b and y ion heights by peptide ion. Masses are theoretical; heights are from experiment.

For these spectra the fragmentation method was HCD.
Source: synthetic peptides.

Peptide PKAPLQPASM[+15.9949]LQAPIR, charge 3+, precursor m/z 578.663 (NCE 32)
175.119	16	y1
193.132	3	y3 2+
226.155	30	b2
254.168	4	b5 2+
288.203	3	y2
297.192	24	b3
318.197	11	b6 2+
366.724	18	b7 2+
385.256	45	y3
394.245	5	b4
402.242	11	b8 2+
422.739	4	y7 2+
445.758	5	b9 2+
456.293	77	y4
466.255	4	y8 2+
507.329	8	b5
519.276	10	b10 2+
550.300	78	y10 2+
575.818	3	b11 2+
584.352	100	y5
635.388	59	b6
639.847	5	b12 2+
697.436	69	y6
719.398	4	y13 2+
754.916	3	y14 2+
803.477	6	b8
844.471	18	y7
890.509	3	b9
931.503	68	y8
1002.540	16	y9
1037.545	9	b10
1099.593	53	y10
1150.629	3	b11

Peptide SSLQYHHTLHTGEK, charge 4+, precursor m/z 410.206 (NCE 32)
147.113	59	y1
175.071	62	b2
217.616	4	y4 2+
276.155	12	y2
285.137	2	b7 3+
286.145	28	y5 2+
308.163	3	y8 3+
333.177	46	y3
353.849	10	y9 3+
393.211	8	y7 2+
402.200	6	b10 3+
408.204	8	y10 3+
416.214	13	b4
434.225	100	y4
450.890	2	y11 3+
461.741	48	y8 2+
488.585	11	y12 3+
530.270	75	y9 2+
571.283	77	y5
602.797	30	b10 2+
611.802	54	y10 2+
675.831	23	y11 2+
684.367	31	y6
732.373	7	y12 2+
785.415	70	y7
922.474	88	y8
1059.533	13	y9

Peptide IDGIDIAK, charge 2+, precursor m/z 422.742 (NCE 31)
147.113	33	y1
218.150	25	y2
229.118	29	b2
286.140	25	b3
331.234	19	y3
399.224	7	b4
446.261	19	y4
514.251	9	b5
559.345	3	y5
616.366	60	y6
731.393	100	y7

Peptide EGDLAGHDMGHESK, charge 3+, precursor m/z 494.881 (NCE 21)
147.113	1	y1
234.145	8	y2
250.627	2	y4 2+
279.138	2	y5 2+
302.098	3	b3
344.658	16	y6 2+
363.187	2	y3
402.171	2	y7 2+
470.701	8	y8 2+
499.211	83	y9 2+
534.730	100	y10 2+
557.268	4	y5
591.272	17	y11 2+
625.249	2	b12 2+
648.786	14	y12 2+
668.765	6	b13 2+
677.296	12	y13 2+
688.308	2	y6
803.335	3	y7

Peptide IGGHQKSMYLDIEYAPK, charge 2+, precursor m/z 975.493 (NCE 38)
147.113	34	y1
244.166	100	y2
315.203	20	y3
365.193	24	b4
478.266	9	y4
493.252	28	b5
607.309	5	y5
615.800	18	b11 2+
621.347	4	b6
839.419	4	b8
1002.483	4	b9
1115.567	5	b10
1230.594	8	b11

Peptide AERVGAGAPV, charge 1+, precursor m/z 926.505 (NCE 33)
201.087	22	b2
215.139	100	y2
357.188	60	b3
712.374	48	b8
726.426	72	y8

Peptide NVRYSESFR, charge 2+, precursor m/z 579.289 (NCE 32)
175.119	100	y1
214.119	28	b2
322.187	12	y2
370.220	30	b3
409.219	69	y3
418.698	4	b7 2+
472.733	12	y7 2+
522.267	13	y8 2+
533.283	6	b4
538.262	9	y4
620.315	9	b5
625.294	37	y5
749.358	68	b6
788.357	85	y6
836.390	49	b7
983.458	43	b8

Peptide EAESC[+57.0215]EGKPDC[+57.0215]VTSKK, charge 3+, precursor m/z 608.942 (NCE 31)
147.113	8	y1
201.087	15	b2
275.208	4	y2
330.130	5	b3
361.697	6	y6 2+
362.240	3	y3
463.287	13	y4
467.737	32	y8 2+
531.784	8	y9 2+
560.295	42	y10 2+
562.356	7	y5
624.816	43	y11 2+
704.832	63	y12 2+
722.387	6	y6
748.348	100	y13 2+
812.869	46	y14 2+
837.413	5	y7
848.387	15	y15 2+
934.466	35	y8

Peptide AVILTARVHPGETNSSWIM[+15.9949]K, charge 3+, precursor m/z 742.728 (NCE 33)
147.113	58	y1
171.113	58	b2
284.197	33	b3
294.148	61	y2
407.232	14	y3
481.301	12	b9 2+
622.859	12	b12 2+
633.295	40	y11 2+
680.344	14	y5
817.436	24	b16 2+
824.535	22	b8
864.928	11	y15 2+
881.419	10	y7
910.476	18	b17 2+
915.452	29	y16 2+
961.594	100	b9
971.994	34	y17 2+
982.466	11	y8
1028.536	25	y18 2+
1265.583	14	y11

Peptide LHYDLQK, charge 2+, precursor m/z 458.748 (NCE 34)
147.113	33	y1
251.150	100	b2
265.124	1	b4 2+
275.171	14	y2
388.255	22	y3
402.206	66	y6 2+
414.214	15	b3
503.282	15	y4
529.241	48	b4
642.325	12	b5
666.346	43	y5
770.383	1	b6
803.405	13	y6

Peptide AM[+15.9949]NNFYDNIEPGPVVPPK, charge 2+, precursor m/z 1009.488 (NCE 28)
147.113	2	y1
219.080	4	b2
244.166	7	y2
333.123	1	b3
341.218	100	y3
440.287	7	y4
447.166	5	b4
594.234	12	b5
636.408	3	y6
693.429	2	y7
757.297	4	b6
790.482	45	y8
872.324	5	b7
919.525	24	y9
986.367	2	b8
1032.609	7	y10
1099.451	10	b9
1146.652	8	y11
1228.494	11	b10
1261.679	15	y12
1424.742	14	y13
1677.758	3	b15

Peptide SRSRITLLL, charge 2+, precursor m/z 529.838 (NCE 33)
132.102	63	y1
244.140	34	b2
245.186	76	y2
351.206	25	b6 2+
407.748	33	b7 2+
464.290	100	b8 2+
815.535	45	y7

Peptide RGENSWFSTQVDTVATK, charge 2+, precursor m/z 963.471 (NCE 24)
147.113	9	y1
248.160	18	y2
319.198	26	y3
519.314	40	y5
634.341	13	y6
646.805	8	b11 2+
704.318	8	b12 2+
754.842	33	b13 2+
839.895	17	b15 2+
877.395	18	b7
890.418	17	b16 2+
964.427	100	b8
1193.533	12	b10
1292.602	12	b11
1407.629	32	b12
1508.676	8	b13
1607.745	17	b14
1678.782	13	b15